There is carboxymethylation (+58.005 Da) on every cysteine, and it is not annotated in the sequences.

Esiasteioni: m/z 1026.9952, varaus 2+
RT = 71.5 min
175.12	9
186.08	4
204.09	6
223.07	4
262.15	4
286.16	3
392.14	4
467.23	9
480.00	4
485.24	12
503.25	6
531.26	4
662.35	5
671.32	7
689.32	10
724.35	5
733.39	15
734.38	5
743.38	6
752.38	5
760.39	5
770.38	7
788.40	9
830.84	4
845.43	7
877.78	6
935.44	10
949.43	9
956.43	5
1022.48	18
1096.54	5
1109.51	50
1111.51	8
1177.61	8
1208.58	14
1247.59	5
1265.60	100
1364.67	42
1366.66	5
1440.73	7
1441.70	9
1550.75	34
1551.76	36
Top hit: GTSTGVWVGVSSSDASEALSR, 99%
Elemental formula: C85H137N25O34; Precursor mass error: -0.1 ppm; Bonds covered: 11 of 20; Observed mass: 2051.976 Da; Order not fixed by the main ion series: G1-V6, S13-D14, S16-L19
Marked peaks: y1 = 175.12; y2 = 262.15; internal VW = 286.16; b6-H2O = 485.24; b6 = 503.25; y6 = 662.35; b7-H2O = 671.32; b7 = 689.32; y7 = 733.39; b8-H2O = 770.38; b8 = 788.40; y9 = 935.44; y10 = 1022.48; y11 = 1109.51; y12 = 1208.58; y13-H2O = 1247.59; y13 = 1265.60; y14 = 1364.67; y15 = 1550.75; y15 M+1 = 1551.76

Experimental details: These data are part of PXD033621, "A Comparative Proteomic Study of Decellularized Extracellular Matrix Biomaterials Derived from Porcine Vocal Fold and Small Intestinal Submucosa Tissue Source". Taxon: Sus scrofa. Experimental condition: material: vocal fold; treatment: decellularized. Proteins were cut into peptides with trypsin. Data were collected on Orbitrap Fusion.